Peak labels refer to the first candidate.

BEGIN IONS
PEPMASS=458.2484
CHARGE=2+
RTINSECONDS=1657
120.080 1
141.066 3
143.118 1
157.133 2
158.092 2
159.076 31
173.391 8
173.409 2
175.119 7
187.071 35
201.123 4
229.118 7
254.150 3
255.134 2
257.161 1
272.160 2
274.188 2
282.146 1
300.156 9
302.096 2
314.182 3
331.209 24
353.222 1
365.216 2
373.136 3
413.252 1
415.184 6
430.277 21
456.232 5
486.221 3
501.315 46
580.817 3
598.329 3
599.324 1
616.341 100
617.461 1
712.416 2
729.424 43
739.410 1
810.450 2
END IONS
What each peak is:
158.092  y1-NH3
159.076  a2
175.119  y1
187.071  b2
201.123  internal LD-CO
229.118  internal LD
257.161  y2-NH3
272.160  a3
274.188  y2
282.146  b3-H2O
300.156  b3
314.182  y3-NH3
331.209  y3
365.216  y7(2+)
413.252  y4-NH3
415.184  b4
430.277  y4
486.221  b5
501.315  y5
598.329  y6-H2O
616.341  y6
729.424  y7
Best hit: DALDAVGVR
Est. probability: 99%
PTMs: none
Formula: C38H66N12O14
Precursor mass error: +0.1 ppm
Share of listed intensity explained: 89%
Bonds covered: 7 of 8
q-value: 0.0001
Protein match: Response regulatory domain-containing protein (FEAC_12440, A0A0D8FUG8)
Position in protein: 113-121
Protein's organism: Ferrimicrobium acidiphilum

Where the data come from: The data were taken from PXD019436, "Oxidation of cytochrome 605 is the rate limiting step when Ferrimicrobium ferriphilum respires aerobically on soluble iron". The biological source of the sample is Ferrimicrobium acidiphilum DSM 19497. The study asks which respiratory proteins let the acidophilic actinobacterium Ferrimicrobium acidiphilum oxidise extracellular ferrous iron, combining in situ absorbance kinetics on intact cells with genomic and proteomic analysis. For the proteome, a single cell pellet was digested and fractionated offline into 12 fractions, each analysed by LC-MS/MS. The sample: run type: fraction series; strain: DSM 19497; material: cells; fraction: basic reverse phase fraction 05. Proteolytic enzyme: trypsin. Mass spectrometer Orbitrap Fusion, fragmentation HCD.